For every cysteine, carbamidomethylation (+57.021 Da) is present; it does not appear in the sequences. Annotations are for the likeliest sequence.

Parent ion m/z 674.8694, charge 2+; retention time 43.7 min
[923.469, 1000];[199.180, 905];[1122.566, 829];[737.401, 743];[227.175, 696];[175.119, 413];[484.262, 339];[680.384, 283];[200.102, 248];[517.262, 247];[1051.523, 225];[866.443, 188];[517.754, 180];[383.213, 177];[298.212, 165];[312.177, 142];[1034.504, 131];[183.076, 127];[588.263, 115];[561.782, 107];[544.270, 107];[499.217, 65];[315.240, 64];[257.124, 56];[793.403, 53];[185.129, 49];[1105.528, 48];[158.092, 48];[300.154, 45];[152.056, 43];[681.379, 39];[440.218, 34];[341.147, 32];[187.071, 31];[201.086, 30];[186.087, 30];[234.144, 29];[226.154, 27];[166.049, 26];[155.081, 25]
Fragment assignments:
175.119 → y_1
312.177 → y_2
383.213 → y_3
484.262 → y_4
680.384 → y_6
737.401 → y_7
866.443 → y_8
923.469 → y_9
1051.523 → y_10
1122.566 → y_11
561.782 → y_11²⁺
227.175 → b_2
298.212 → b_3
158.092 → y_1-NH3
1034.504 → y_10-NH3
517.262 → y_10-H2O²⁺
517.754 → y_10-NH3²⁺
1105.528 → y_11-NH3
199.180 → a_2
155.081 → internal GP
185.129 → internal IA
186.087 → internal QG
187.071 → internal GE
200.102 → internal AQ
257.124 → internal AQG
341.147 → internal GEGP
Candidates: {"IIAQGEGPVTAHR": 0.99}
Precursor mass error: -1.2 ppm; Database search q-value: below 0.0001; Taxon: Ruegeria pomeroyi; Measured neutral mass: 1347.724 Da

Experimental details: The study covers Alteromonas macleodii and Ruegeria pomeroyi DSS-3. The protein sample was treated with trypsin for digestion. Acquired on Orbitrap Fusion.